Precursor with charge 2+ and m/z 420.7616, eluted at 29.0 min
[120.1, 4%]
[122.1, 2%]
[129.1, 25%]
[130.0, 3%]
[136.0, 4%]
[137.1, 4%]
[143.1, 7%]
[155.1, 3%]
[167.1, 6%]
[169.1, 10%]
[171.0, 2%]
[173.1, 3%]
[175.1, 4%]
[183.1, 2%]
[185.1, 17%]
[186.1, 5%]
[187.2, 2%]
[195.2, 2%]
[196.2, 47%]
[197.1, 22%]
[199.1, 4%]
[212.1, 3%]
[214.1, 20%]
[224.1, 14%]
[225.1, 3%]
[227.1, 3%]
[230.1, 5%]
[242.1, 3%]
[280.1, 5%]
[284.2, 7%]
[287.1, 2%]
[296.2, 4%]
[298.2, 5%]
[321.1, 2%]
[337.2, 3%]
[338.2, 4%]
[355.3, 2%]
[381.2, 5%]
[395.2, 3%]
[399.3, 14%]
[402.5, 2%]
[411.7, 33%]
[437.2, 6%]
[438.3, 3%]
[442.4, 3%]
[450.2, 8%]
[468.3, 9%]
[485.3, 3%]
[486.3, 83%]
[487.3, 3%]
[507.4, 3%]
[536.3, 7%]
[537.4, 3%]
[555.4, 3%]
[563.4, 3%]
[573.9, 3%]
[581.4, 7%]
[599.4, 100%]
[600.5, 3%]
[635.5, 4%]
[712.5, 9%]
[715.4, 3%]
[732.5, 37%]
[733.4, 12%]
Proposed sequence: QIISTIR[Label:13C(6)15N(4)]
Match confidence: confident, 99%
PTMs: a heavy SILAC label on R7; Molecular formula: C30[13C]6H67N7[15N]4O11; Matched intensity: 53%; Protein match: Squalene synthase (FDFT1, P37268); Protein positions: 361-367; Taxon: Homo sapiens; Neutral mass: 839.509 Da
Annotated peaks: y1-H2O 167.1 | y1 185.1 | a2 214.1 | b2-H2O 224.1 | b2 242.1 | y2 298.2 | b3-H2O 337.2 | b3-NH3 338.2 | b3 355.3 | y3 399.3 | parent-H2O^2 411.7 | b4 442.4 | y4-H2O 468.3 | y4 486.3 | y4 M+1 487.3 | y5-H2O 581.4 | y5 599.4 | y5 M+1 600.5 | y6 712.5

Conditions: The specimen is from Homo sapiens. Recorded for this sample: strain: HEK293 Flp-In T-REx; material: whole cell lysate; medium: SILAC DMEM high glucose with 10% dialyzed FBS; time: 72 h after siRNA transfection; silac mix: TRABD siRNA versus non-targeting siRNA. Protein cleavage by trypsin. Acquisition: HCD on Orbitrap Ascend. MS2 resolution: low (0.5 m/z tolerance).